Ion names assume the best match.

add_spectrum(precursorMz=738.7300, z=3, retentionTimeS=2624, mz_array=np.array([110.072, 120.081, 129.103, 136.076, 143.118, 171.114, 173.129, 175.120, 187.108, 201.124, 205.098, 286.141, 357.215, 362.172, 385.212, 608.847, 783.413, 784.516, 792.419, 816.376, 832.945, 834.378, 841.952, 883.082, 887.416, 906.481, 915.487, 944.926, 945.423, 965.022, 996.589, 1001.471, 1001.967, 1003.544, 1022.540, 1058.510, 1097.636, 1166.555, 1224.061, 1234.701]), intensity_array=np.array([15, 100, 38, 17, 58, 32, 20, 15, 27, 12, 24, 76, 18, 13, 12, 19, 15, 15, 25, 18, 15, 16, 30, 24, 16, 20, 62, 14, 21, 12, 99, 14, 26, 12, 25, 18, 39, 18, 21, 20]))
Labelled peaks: 175.120 y1, 784.516 y7, 996.589 y9, 1097.636 y10, 1234.701 y11, 792.419 y14^2, 841.952 y15^2, 915.487 y16^2, 965.022 y17^2, 1022.540 y18^2, 171.114 b2, 286.141 b3, 385.212 b4, 608.847 y11-18^2, 783.413 y14-18^2, 832.945 y15-18^2, 906.481 y16-18^2, 143.118 a2, 357.215 a4, 362.172 int. DVF, 110.072 immonium H, 120.081 immonium F, 136.076 immonium Y
Best hit: GLDVFVDYAHTPDALVNVLR
Confidence: 0.99
Molecular formula: C101H156N26O30; Precursor error: +9.1 ppm; Matched intensity: 69%; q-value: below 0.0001; Protein match: UDP-N-acetylmuramoyl-L-alanyl-D-glutamate--2,6-diaminopimelate ligase (murE, Q728U3); Location: 343-362; Protein's organism: Nitratidesulfovibrio vulgaris; Observed mass: 2213.168 Da; Order not fixed by the main ion series: G1-L2, D7-A9, P12-D13, A14-L19

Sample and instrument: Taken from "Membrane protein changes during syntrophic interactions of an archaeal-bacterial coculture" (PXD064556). The study's record names Nitratidesulfovibrio vulgaris str. Hildenborough and Methanococcus maripaludis S2. Recorded for this sample: material: whole cells; medium: CCMA medium, anaerobic, 37 °C; time: stationary phase. Proteins were cut into peptides with trypsin. Spectra were recorded on Orbitrap Exploris 480 using HCD fragmentation.